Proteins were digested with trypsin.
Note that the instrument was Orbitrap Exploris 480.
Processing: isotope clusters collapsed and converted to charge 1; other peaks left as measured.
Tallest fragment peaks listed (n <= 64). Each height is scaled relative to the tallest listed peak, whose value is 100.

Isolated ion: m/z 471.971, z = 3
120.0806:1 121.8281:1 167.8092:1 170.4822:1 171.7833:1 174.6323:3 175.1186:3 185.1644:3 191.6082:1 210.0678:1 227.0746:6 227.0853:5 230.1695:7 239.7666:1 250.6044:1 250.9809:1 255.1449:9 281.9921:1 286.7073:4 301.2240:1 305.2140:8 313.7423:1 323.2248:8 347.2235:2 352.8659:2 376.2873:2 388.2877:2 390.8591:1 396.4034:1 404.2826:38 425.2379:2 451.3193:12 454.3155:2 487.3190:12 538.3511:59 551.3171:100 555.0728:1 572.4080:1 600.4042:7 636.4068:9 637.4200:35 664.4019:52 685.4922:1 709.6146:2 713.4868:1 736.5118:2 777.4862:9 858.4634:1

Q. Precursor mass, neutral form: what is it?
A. The neutral mass is 1412.891 Da, from (m/z − 1.00728) × 3.

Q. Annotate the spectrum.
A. y1 +K(+304.21) 451.32 | y2 +S 538.35 | y3 +V 637.42 | b1 +(+304.21)-V 404.28 | b2 +M(+15.99) 551.32 | b3 +I 664.40 | b4 +L 777.49 | b2-CH4SO 487.32 | b3-CH4SO 600.40 | b4-CH4SO 713.49 | a1 376.29 | a3 636.41 | cleaved tag 305.21

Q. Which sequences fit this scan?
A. (+304.21)-VM(+15.99)ILVSK(+304.21)
Conf.: 98%

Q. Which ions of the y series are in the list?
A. y1, y2 and y3.

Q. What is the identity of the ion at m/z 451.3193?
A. Identity of m/z 451.3193: y1 - the last residue (K), charge 1+.

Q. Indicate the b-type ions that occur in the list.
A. b1, b2, b3 and b4.